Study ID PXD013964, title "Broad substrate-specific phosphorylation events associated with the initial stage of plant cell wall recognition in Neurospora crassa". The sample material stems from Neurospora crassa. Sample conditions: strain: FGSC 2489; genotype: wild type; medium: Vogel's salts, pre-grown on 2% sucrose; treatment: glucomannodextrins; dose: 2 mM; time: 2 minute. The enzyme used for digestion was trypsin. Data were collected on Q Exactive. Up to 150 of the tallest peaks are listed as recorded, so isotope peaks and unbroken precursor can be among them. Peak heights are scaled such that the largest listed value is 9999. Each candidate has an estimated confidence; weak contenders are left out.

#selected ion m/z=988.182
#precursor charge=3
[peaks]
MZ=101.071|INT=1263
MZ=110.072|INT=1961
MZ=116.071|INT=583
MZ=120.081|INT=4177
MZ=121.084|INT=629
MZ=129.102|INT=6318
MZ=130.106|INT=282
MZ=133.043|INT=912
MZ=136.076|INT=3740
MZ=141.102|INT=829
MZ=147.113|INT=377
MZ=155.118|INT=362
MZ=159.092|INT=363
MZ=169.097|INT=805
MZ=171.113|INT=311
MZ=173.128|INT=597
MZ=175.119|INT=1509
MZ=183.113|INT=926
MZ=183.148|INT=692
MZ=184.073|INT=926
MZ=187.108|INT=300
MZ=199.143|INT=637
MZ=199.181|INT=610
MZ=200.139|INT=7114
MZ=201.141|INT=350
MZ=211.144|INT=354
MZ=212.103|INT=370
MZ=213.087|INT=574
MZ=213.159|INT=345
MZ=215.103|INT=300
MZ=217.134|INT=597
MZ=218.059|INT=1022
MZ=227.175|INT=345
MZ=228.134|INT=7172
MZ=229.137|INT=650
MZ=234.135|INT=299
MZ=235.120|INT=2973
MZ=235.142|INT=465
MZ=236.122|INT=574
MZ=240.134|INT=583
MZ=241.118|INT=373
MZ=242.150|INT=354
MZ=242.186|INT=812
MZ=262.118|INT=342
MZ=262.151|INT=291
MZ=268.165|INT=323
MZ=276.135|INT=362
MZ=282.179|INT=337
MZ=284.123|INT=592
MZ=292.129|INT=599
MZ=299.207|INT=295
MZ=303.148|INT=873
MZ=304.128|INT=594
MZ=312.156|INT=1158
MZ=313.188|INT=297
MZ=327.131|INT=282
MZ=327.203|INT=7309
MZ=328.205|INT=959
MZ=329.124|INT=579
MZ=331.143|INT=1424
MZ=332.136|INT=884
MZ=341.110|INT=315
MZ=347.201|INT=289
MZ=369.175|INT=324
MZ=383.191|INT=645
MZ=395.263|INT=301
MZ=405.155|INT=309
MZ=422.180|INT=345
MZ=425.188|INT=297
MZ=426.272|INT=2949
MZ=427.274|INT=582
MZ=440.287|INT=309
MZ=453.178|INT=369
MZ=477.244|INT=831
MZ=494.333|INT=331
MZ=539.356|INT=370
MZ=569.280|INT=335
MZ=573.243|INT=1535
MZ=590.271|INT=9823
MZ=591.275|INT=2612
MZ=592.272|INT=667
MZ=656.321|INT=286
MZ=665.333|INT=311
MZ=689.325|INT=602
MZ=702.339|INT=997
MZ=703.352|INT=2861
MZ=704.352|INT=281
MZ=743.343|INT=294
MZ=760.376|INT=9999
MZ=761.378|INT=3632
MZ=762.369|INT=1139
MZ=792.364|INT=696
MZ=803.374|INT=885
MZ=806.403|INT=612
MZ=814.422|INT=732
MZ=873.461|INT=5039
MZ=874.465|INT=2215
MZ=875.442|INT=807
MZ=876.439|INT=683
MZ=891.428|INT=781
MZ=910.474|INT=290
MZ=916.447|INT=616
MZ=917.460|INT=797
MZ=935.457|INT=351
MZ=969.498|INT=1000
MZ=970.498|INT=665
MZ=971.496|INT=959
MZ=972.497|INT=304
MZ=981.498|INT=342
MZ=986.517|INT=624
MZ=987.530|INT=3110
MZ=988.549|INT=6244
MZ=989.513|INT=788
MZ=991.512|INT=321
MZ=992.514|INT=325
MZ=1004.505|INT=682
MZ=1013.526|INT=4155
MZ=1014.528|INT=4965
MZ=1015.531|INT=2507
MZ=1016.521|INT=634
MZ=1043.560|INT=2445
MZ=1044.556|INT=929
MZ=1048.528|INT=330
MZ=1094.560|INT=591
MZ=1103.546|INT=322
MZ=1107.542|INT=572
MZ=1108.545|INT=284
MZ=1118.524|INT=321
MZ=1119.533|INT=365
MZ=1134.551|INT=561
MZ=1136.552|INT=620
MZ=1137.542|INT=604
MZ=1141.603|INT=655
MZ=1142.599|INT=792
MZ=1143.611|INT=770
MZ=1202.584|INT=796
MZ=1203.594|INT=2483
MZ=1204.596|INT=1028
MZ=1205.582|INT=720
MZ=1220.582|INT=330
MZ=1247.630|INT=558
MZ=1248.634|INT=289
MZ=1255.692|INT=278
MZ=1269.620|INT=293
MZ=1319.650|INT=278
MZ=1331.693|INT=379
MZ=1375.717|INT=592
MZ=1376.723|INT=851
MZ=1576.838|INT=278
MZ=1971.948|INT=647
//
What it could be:
#1 NIVVLGGN[+0.9840]SHPELVESIC[+57.0215]GILGLPAC[+57.0215]SR (confidence 0.90)
Modifications: deamidation on N8, carbamidomethylation on C18 and carbamidomethylation on C26
Molecular formula: C127H212N36O41S2
Matched intensity: 51%
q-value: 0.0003
Source protein: ribose-phosphate diphosphokinase (NCU01786, Q1K4Q8)
Location: 4-31
Organism: Neurospora crassa
Precursor neutral mass: 2961.524 Da
Explained peaks:
- immonium H, 110.072
- immonium C(cam), 133.043
- PA-CO internal, 141.102
- PA internal, 169.097
- LG internal, 171.113
- y1, 175.119
- LP-CO internal, 183.148
- VV internal, 199.143
- IL-CO internal, 199.181
- a2, 200.139
- a2+i, 201.141
- LP internal, 211.144
- IV internal, 213.159
- C[+57.0215]G internal, 218.059
- IL internal, 227.175
- b2, 228.134
- b2+i, 229.137
- HP internal, 235.120
- HP internal+i, 236.122
- y2, 262.151
- GLP internal, 268.165
- LPA internal, 282.179
- a3, 299.207
- b3, 327.203
- b3+i, 328.205
- IC[+57.0215]G internal, 331.143
- y3-NH3, 405.155
- y3, 422.180
- b4, 426.272
- b4+i, 427.274
- HPEL internal, 477.244
- b5, 539.356
- y5-NH3, 573.243
- y5, 590.271
- y5+i, 591.275
- y6, 703.352
- y6+i, 704.352
- y7-NH3, 743.343
- y7, 760.376
- y7+i, 761.378
- y8, 873.461
- y8+i, 874.465
- b10, 992.514
- y10, 1043.560
- y10+i, 1044.556
- y11, 1203.594
- y11+i, 1204.596
- b13, 1331.693